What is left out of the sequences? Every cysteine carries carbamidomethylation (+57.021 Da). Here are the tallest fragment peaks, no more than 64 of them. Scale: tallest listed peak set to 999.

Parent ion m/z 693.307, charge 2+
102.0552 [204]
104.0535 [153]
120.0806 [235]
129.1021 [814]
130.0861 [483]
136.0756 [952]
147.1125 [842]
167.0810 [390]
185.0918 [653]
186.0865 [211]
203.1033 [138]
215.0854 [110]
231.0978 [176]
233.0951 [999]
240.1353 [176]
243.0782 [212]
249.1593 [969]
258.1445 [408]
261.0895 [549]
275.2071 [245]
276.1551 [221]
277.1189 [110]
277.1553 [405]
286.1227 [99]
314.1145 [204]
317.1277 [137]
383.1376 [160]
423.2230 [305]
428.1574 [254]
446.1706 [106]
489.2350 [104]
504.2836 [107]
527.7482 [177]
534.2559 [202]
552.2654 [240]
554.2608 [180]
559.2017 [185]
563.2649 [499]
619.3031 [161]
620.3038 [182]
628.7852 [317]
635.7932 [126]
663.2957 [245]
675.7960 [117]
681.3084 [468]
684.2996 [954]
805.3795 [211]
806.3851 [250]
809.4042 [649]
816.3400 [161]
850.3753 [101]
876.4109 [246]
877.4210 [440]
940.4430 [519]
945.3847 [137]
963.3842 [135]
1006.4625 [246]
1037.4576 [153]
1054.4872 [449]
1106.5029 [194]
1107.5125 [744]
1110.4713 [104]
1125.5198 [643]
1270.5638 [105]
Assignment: EMANMKEEFEK
Confidence in the match: very strong
Modifications: none | Calculated mass: 1384.6003 Da | Intensity explained: 65% | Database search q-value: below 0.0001 | Protein: Myosin-1 (Myh1, Q5SX40) | Neutral mass: 1384.599 Da | Order not shown by the fragments: none
Explained peaks:
147.1125	y1+
276.1551	y2+
423.2230	y3+
552.2654	y4+
681.3084	y5+
809.4042	y6+
940.4430	y7+
1054.4872	y8+
527.7482	y8++
1125.5198	y9+
563.2649	y9++
628.7852	y10++
261.0895	b2+
446.1706	b4+
963.3842	b8+
129.1021	y1-H2O+
130.0861	y1-NH3+
258.1445	y2-H2O+
534.2559	y4-H2O+
663.2957	y5-H2O+
1037.4576	y8-NH3+
1107.5125	y9-H2O+
554.2608	y9-H2O++
243.0782	b2-H2O+
314.1145	b3-H2O+
428.1574	b4-H2O+
559.2017	b5-H2O+
816.3400	b7-H2O+
945.3847	b8-H2O+
102.0552	a1+
233.0951	a2+
684.2996	precursor-H2O++
186.0865	internal AN
277.1189	internal EF
317.1277	internal MAN
104.0535	imm M
120.0806	imm F

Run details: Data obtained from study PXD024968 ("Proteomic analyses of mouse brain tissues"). The origin of the sample is Mus musculus. The enzyme used for digestion was trypsin. For these measurements the instrument was Q Exactive HF and fragmentation was done by HCD.